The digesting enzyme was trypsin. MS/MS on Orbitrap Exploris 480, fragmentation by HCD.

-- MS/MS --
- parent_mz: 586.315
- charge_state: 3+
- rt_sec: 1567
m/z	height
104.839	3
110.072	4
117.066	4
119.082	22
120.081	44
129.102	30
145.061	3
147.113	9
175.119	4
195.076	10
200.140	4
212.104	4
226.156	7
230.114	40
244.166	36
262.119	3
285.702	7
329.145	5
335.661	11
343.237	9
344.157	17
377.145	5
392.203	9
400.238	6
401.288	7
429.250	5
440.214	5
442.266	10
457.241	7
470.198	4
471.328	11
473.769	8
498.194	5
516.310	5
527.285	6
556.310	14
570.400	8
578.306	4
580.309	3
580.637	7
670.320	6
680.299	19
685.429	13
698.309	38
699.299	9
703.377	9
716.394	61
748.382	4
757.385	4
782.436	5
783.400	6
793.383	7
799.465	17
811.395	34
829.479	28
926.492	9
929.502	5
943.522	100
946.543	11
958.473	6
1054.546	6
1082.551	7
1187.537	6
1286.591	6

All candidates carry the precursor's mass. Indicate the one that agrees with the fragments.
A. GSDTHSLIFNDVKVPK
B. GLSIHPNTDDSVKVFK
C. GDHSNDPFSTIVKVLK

A, which is GSDTHSLIFNDVKVPK. For the b and y ions, the match counts are 19 for A, 1 for B and 1 for C.

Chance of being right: 0.99
What each peak is:
120.081	immonium F
698.309	b7
244.166	y2
811.395	b8
129.102	y1-H2O
680.299	b7-H2O
799.465	y7
685.429	y6
946.543	y8
471.328	y4
442.266	int(DVKV)
147.113	y1
343.237	y3
473.769	y8 2+
570.400	y5
580.637	prec-NH3 3+
226.156	y2-H2O
285.702	y5 2+
793.383	b8-H2O
1187.537	b11
1286.591	b12
958.473	b9
400.238	y7 2+
670.320	a7
783.400	a8
782.436	y7-NH3
929.502	y8-NH3
498.194	b5
377.145	int(FND)
329.145	int(NDV)
110.072	immonium H
748.382	b14-H2O 2+
470.198	a5
757.385	b14 2+
117.066	a2
262.119	int(FN)
580.309	prec-H2O 3+
145.061	b2
Another precursor seems to contribute: TQNIEADIIR, charge 2, m/z 586.82; its peaks: y1 175.119, b2 230.114, b3 344.157, y3 401.288, b4 457.241, y4 516.310, y6 716.394, y7 829.479, y8 943.522